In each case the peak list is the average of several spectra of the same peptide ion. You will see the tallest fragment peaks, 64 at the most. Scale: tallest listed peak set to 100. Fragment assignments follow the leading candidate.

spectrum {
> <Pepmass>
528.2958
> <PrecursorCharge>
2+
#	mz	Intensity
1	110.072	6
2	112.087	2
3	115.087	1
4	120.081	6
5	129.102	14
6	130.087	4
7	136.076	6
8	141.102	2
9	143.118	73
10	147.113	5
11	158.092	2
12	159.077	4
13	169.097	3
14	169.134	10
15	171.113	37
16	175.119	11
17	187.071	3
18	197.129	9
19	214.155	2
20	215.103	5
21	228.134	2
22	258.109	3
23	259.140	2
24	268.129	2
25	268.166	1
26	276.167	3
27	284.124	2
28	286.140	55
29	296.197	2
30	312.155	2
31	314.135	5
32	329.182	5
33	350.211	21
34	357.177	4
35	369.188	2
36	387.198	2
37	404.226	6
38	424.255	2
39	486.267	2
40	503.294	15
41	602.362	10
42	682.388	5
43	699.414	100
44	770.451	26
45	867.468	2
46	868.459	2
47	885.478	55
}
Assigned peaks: 699.414 -> y6, 143.118 -> a2, 286.140 -> b3, 885.478 -> y8, 171.113 -> b2, 770.451 -> y7, 350.211 -> y6²⁺, 503.294 -> y4, 175.119 -> y1, 602.362 -> y5, 169.134 -> PV-CO internal, 197.129 -> PV internal, 404.226 -> y3, 329.182 -> a4, 215.103 -> VD internal, 682.388 -> y6-NH3, 357.177 -> b4, 159.077 -> DA-CO internal, 276.167 -> y2, 187.071 -> DA internal, 169.097 -> AP internal, 387.198 -> y3-NH3, 867.468 -> y8-H2O, 158.092 -> y1-NH3, 296.197 -> PVV internal, 259.140 -> y2-NH3, 424.255 -> PVVQ internal, 141.102 -> AP-CO internal, 486.267 -> y4-NH3, 268.129 -> b3-H2O, 868.459 -> y8-NH3, 284.124 -> DAP internal, 228.134 -> VQ internal, 112.087 -> imm. R-NH3, 268.166 -> APV internal
Top hit: AVDAPVVQTR
Confidence in the match: 99%
Also possible: none in contention
Mods: none | Monoisotopic mass: 1054.5771 Da

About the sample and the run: The sample was taken from Escherichia coli. Fragmentation method: HCD.